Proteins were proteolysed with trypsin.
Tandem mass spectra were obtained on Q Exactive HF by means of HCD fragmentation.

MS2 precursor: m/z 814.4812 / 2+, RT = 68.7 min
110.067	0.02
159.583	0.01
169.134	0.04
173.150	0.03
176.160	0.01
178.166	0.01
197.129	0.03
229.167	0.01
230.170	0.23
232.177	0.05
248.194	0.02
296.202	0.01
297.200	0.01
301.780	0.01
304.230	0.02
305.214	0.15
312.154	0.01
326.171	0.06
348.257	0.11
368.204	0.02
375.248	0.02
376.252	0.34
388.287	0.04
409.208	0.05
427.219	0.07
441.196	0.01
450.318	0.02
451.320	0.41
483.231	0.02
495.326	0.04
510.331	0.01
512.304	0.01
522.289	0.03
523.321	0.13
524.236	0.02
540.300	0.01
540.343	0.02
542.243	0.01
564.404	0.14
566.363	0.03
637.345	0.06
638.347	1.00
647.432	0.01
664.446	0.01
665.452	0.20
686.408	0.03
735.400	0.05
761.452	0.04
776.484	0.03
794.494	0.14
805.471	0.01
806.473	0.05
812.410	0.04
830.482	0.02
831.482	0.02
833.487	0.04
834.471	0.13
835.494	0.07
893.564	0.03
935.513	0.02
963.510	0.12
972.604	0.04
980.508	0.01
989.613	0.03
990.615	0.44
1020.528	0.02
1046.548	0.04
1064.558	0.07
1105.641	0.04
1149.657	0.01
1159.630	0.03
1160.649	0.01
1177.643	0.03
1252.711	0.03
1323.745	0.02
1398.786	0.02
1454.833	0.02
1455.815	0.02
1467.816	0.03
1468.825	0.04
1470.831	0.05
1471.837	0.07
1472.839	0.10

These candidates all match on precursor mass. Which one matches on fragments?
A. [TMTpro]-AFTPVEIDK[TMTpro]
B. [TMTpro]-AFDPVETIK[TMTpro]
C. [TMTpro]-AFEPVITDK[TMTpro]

B, [TMTpro]-AFDPVETIK[TMTpro].

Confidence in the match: 0.99
Annotated peaks: {"169.134": "internal-PV-CO", "197.129": "internal-PV", "305.214": "whole tag", "312.154": "internal-DPV", "326.171": "internal-PVE", "348.257": "a(1)", "376.252": "b(1)", "427.219": "internal-PVET", "441.196": "internal-DPVE", "451.320": "y(1)", "495.326": "a(2)", "523.321": "b(2)", "540.300": "internal-PVETI", "564.404": "y(2)", "638.347": "b(3)", "665.452": "y(3)", "735.400": "b(4)", "776.484": "y(4)-H2O", "794.494": "y(4)", "805.471": "precursor-H2O^2+", "806.473": "a(5)", "834.471": "b(5)", "893.564": "y(5)", "935.513": "a(6)", "963.510": "b(6)", "972.604": "y(6)-H2O", "990.615": "y(6)", "1046.548": "b(7)-H2O", "1064.558": "b(7)", "1105.641": "y(7)", "1159.630": "b(8)-H2O", "1177.643": "b(8)", "1252.711": "y(8)"}